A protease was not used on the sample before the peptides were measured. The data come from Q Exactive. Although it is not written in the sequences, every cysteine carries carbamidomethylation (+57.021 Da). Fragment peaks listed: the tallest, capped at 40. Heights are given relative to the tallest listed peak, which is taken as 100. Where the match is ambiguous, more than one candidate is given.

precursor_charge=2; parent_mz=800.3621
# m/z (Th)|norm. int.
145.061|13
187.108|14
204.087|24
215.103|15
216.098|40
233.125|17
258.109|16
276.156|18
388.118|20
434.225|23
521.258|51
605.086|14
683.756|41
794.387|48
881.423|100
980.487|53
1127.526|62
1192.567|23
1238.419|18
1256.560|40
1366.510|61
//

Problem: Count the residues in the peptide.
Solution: 16 residues.

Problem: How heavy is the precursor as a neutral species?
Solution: Neutral mass = 2 × (m/z − 1.00728) = 1598.710 Da.

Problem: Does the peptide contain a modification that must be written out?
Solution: Yes. The peptide carries the following: oxidation on M6.

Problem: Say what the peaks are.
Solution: y9+ at 881.423, y11+ at 1127.526, y10+ at 980.487, y5+ at 521.258, y8+ at 794.387, y12+ at 1256.560, b3+ at 216.098, y12-CH4SO+ at 1192.567, y4+ at 434.225, y2+ at 276.156, internal QE at 258.109, internal VS at 187.108, b2+ at 145.061

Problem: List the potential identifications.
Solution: SGAQEM[+15.9949]VSSSVSSAKE (99%)

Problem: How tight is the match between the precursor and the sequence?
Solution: With a calculated m/z of 800.3620, the error comes to +0.2 ppm.

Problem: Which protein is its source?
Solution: Perilipin-3 (Plin3, Q9DBG5, Mus musculus), residues 130 to 145.